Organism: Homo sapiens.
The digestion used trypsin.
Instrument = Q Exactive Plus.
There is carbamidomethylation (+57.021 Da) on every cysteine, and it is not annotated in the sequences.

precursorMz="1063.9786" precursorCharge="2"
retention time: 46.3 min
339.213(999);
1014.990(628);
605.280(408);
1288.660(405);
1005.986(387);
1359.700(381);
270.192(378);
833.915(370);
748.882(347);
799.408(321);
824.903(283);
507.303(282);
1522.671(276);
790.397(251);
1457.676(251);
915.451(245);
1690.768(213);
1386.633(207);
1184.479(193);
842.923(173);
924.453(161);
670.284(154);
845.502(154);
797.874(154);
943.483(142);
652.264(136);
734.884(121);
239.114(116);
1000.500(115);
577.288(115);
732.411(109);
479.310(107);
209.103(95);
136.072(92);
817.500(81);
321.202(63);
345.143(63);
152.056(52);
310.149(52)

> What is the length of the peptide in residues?
Residues: 19.

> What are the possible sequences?
RLS(+79.97)PAPQLGPSSDAHTSYY [0.99]

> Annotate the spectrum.
345.14 [y2], 670.28 [y5], 1184.48 [y11], 1522.67 [y14], 1690.77 [y16], 270.19 [b2], 605.28 [b5], 943.48 [b8], 1000.50 [b9], 1386.63 [b13], 1457.68 [b14], 797.87 [b15 2+], 652.26 [y5-H2O], 339.21 [b3-H3PO4], 507.30 [b5-H3PO4], 732.41 [b7-H3PO4], 845.50 [b8-H3PO4], 1288.66 [b13-H3PO4], 1359.70 [b14-H3PO4], 748.88 [b15-H3PO4 2+], 799.41 [b16-H3PO4 2+], 842.92 [b17-H3PO4 2+], 924.45 [b18-H3PO4 2+], 577.29 [a5], 1014.99 [precursor-H3PO4 2+], 209.10 [int(AH)], 239.11 [int(HT)], 310.15 [int(AHT)]

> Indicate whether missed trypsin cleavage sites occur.
n = 1; after R1.